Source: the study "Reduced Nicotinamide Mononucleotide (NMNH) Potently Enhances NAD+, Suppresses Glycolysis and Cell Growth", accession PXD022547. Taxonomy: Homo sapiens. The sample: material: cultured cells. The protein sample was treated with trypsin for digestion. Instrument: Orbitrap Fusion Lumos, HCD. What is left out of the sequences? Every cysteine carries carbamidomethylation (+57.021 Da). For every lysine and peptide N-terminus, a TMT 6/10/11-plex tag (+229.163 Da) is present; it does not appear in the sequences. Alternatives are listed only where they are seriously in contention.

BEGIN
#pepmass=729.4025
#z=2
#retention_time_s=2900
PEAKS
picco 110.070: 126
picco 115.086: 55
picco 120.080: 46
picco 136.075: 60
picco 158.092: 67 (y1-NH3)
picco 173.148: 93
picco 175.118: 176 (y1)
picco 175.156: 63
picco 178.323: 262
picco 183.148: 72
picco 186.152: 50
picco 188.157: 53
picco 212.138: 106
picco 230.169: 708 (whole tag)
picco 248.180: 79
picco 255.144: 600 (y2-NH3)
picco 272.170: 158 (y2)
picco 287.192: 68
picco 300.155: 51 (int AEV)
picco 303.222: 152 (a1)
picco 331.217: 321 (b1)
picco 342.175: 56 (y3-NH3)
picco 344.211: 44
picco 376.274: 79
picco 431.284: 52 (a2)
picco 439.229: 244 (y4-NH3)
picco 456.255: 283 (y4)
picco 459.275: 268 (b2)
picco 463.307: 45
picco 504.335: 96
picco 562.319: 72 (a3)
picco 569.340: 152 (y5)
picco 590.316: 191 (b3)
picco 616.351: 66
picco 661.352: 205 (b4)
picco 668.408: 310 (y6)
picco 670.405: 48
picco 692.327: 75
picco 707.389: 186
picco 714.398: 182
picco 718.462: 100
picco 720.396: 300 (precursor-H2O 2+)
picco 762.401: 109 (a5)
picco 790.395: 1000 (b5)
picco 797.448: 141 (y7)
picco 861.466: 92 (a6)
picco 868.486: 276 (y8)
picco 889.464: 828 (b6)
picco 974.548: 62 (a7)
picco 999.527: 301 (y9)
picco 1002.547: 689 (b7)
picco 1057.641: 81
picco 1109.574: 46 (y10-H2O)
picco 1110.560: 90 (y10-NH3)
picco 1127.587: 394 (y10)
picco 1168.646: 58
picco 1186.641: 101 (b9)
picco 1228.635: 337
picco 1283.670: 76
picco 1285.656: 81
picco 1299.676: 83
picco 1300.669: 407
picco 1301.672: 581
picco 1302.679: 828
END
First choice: TQMAEVLPSPR, 99%
Precursor error: -0.4 ppm
Explained intensity: 65%
Backbone bonds with an ion: 9 of 10
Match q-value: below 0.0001
Protein match: DNA topoisomerase 2-alpha (TOP2A, P11388)
Organism: Homo sapiens
Measured neutral mass: 1456.790 Da
Stretches of unproven order: P8-S9